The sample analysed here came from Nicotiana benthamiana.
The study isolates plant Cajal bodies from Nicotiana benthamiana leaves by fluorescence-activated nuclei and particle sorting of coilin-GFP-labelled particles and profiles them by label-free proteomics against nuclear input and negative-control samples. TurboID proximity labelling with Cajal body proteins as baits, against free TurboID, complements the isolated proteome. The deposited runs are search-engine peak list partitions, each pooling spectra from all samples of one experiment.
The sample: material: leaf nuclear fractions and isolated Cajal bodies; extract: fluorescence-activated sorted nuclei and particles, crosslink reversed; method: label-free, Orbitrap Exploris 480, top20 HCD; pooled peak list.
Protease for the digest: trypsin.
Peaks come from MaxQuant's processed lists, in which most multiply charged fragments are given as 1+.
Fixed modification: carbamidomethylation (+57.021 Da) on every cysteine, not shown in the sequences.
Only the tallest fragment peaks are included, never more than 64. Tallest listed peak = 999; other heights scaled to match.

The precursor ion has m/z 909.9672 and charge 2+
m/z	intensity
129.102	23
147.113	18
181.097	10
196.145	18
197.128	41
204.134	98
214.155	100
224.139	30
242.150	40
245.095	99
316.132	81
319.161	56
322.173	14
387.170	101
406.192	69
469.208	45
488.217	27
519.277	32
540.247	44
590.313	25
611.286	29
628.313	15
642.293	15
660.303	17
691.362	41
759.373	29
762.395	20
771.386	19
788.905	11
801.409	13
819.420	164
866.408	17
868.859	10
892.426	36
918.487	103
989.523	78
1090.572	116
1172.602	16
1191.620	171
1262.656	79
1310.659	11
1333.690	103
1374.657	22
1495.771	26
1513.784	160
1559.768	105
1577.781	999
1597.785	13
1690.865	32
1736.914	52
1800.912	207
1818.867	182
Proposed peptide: QIPM(+15.99)AATTAVGATALSN(+0.98)GK
Match probability: 95%
Matched intensity: 81% | Bonds covered: 17 of 18 | Precursor neutral mass: 1817.920 Da | Order not shown by the fragments: P3-M4
Peak identities: 129.102 y1-18, 147.113 y1, 204.134 y2, 214.155 a2, 224.139 b2-18, 242.150 b2, 245.095 PM(+15.99) internal, 316.132 PM(+15.99)A internal, 319.161 y3, 322.173 b3-17, 387.170 PM(+15.99)AA internal, 406.192 y4, 469.208 b4-17, 488.217 PM(+15.99)AAT internal, 519.277 y5, 540.247 b5-17, 590.313 y6, 611.286 b6-17, 628.313 b6, 691.362 y7, 762.395 y8, 801.409 y9-18, 819.420 y9, 918.487 y10, 989.523 y11, 1090.572 y12, 1191.620 y13, 1262.656 y14, 1333.690 y15, 1513.784 y17-64, 1559.768 y17-18, 1577.781 y17, 1597.785 b17-18, 1690.865 y18